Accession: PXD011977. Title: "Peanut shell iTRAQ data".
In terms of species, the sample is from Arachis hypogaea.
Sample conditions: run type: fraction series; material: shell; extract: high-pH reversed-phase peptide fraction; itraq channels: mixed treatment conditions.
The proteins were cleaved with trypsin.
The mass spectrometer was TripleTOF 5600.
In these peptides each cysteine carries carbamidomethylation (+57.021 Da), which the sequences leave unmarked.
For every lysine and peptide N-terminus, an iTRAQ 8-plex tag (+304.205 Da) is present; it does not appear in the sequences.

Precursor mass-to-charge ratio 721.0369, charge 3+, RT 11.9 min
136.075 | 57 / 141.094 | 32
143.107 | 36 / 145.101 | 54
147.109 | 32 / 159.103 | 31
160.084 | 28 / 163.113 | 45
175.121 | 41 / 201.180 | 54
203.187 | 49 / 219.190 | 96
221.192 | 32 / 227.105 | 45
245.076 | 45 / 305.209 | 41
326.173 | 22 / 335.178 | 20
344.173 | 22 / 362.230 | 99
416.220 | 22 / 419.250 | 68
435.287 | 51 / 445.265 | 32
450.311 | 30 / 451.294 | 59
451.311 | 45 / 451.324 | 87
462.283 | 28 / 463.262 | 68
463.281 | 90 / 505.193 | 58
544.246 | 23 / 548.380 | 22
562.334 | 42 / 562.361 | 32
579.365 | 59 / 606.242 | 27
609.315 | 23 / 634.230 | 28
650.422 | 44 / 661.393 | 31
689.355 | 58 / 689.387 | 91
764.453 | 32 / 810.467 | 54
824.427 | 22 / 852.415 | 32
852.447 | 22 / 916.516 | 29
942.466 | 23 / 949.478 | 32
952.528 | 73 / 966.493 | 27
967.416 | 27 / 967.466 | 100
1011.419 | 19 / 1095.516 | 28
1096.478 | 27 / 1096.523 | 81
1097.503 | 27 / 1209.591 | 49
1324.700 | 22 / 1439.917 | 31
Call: GTPEYDELSTNAQK (confidence 99%)
Molecular formula: C79[13C]14H149N23[15N]2O33; Mass error: -12.5 ppm; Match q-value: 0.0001; Residues whose order the peaks leave open: P3-E4, S9-T10
Labelled peaks: imm Y (136.08) | b1 (362.23) | a2 (435.29) | b2-H2O (445.27) | y1 (451.32) | b2 (463.28) | internal PEYD (505.19) | y2-NH3 (562.36) | y2 (579.37) | internal PEYDE (634.23) | y3 (650.42) | b4 (689.39) | y4 (764.45) | b5 (852.45) | y6 (952.53) | b6 (967.47) | b7 (1096.52) | b8 (1209.59)